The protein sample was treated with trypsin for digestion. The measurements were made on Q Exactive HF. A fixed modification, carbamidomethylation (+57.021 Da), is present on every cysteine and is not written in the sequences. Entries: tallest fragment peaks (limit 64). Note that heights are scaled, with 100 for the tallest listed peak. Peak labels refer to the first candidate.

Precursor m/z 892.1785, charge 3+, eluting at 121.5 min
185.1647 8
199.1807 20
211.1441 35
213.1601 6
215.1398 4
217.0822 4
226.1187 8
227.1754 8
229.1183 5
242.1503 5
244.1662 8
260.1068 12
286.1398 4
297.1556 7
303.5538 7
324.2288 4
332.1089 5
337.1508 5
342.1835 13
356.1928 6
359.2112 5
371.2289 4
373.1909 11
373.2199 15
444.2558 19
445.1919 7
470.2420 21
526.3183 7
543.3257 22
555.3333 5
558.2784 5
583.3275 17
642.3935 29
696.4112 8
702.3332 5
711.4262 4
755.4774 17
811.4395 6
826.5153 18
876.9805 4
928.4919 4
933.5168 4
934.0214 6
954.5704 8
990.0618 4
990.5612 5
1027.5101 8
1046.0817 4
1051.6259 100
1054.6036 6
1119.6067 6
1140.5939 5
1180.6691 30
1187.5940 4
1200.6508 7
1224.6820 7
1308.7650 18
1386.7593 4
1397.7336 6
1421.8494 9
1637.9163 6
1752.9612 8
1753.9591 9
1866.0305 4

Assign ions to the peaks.
- 185.16: int. IV-CO
- 199.18: a2
- 211.14: int. LP
- 213.16: int. IV
- 217.08: int. SE
- 226.12: int. PQ
- 227.18: b2
- 229.12: int. ID
- 242.15: int. QL
- 260.11: int. MQ
- 297.16: int. PQA
- 324.23: b3
- 332.11: int. DSE
- 342.18: int. PLM
- 356.19: y3-NH3
- 371.23: int. EIK
- 373.19: int. LMQ
- 373.22: y3
- 444.26: y4
- 445.19: int. IDSE
- 470.24: int. PLMQ
- 526.32: y10^2+
- 543.33: y5
- 583.33: int. PLMQL
- 642.39: y6
- 696.41: b6
- 711.43: y13^2+
- 755.48: y7
- 826.52: y8
- 876.98: y16^2+
- 933.52: y17^2+
- 934.02: y17^2+ 13C
- 954.57: y9
- 990.06: y18^2+
- 990.56: y18^2+ 13C
- 1051.63: y10
- 1119.61: y20^2+
- 1180.67: y11
- 1224.68: y22^2+
- 1308.77: y12
- 1421.85: y13
- 1637.92: y15
- 1752.96: y16
- 1753.96: y16 13C
- 1866.03: y17

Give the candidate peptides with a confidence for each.
- LLPLMQLIDSEIKEPQAIVVAPTR, 0.99

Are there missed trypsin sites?
Yes: after K13 (1 in all).

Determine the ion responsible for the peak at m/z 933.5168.
m/z 933.5168 is due to y17^2+, that is, the last 17 residues (IDSEIKEPQAIVVAPTR), charge 2+.